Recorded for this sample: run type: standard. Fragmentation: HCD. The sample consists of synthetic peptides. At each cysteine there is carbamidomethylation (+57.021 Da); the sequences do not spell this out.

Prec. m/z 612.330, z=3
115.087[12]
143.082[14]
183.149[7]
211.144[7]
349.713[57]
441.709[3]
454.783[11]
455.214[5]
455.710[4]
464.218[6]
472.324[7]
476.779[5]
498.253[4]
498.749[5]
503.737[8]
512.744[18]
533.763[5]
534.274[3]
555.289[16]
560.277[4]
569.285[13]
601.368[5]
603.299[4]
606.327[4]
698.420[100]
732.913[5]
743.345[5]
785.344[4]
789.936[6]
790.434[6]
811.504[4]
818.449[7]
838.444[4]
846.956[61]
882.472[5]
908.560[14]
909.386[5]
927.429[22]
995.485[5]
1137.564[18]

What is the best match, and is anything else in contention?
{"AAGGNSREPSPLPELALR": 0.99}

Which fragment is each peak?
115.087 is a2, 143.082 is b2, 183.149 is internal-PL-CO, 211.144 is internal-PL, 349.713 is y6++, 454.783 is y8++, 455.214 is b10-H2O++, 455.710 is b10-NH3++, 464.218 is b10++, 472.324 is y4, 503.737 is b11-H2O++, 512.744 is b11++, 560.277 is b12-H2O++, 569.285 is b12++, 601.368 is y5, 606.327 is prec-H2O+++, 698.420 is y6, 732.913 is y13++, 743.345 is b8, 789.936 is y14++, 790.434 is y14++ isotope, 811.504 is y7, 818.449 is y15++, 838.444 is y16-NH3++, 846.956 is y16++, 882.472 is y17++, 908.560 is y8, 927.429 is b10, 1137.564 is b12

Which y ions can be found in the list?
y4, y5, y6, y7, y8, y13, y14, y15, y16 and y17.

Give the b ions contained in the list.
b2, b8, b10, b11 and b12.